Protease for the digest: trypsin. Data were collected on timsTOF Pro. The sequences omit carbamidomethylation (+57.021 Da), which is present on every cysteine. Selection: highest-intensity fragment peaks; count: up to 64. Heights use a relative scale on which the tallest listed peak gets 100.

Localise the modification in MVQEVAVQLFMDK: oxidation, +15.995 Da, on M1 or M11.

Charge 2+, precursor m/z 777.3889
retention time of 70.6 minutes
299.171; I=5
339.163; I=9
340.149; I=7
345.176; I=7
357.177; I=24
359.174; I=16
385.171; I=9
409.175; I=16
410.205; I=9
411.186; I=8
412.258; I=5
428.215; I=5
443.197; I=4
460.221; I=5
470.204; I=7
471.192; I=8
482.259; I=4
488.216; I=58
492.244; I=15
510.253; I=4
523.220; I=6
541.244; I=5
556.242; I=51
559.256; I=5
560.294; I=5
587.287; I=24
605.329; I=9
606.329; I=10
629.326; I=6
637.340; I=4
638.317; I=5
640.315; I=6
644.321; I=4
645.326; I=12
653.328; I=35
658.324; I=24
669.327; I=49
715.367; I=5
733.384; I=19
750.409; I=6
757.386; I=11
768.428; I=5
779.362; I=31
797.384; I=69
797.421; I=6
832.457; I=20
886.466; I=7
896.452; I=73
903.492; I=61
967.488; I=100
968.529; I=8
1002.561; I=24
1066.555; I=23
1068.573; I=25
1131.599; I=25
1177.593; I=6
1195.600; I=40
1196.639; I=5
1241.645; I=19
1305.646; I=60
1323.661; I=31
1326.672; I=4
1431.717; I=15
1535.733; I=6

Ion evidence (y6 at 797.384, y7 at 896.452 and y8 at 967.488) fits M11, not M1. The position is M11, as in MVQEVAVQLFM(ox)DK.

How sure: 0.99
Ions assigned:
mz,ion
299.171,int AVQ
339.163,int VQE-H2O
345.176,y3-CH4SO
357.177,int VQE
359.174,b3
409.175,y3
428.215,int QEVA
460.221,a4
470.204,b4-H2O
471.192,b4-NH3
488.216,b4
492.244,y4-CH4SO
523.220,int LFM(ox)D
556.242,y4
587.287,b5
605.329,y5-CH4SO
640.315,b6-H2O
653.328,y11-H2O 2+
658.324,b6
669.327,y5
733.384,y6-CH4SO
757.386,b7
797.384,y6
832.457,y7-CH4SO
896.452,y7
903.492,y8-CH4SO
967.488,y8
1002.561,y9-CH4SO
1066.555,y9
1131.599,y10-CH4SO
1177.593,y10-H2O
1195.600,y10
1305.646,y11-H2O
1323.661,y11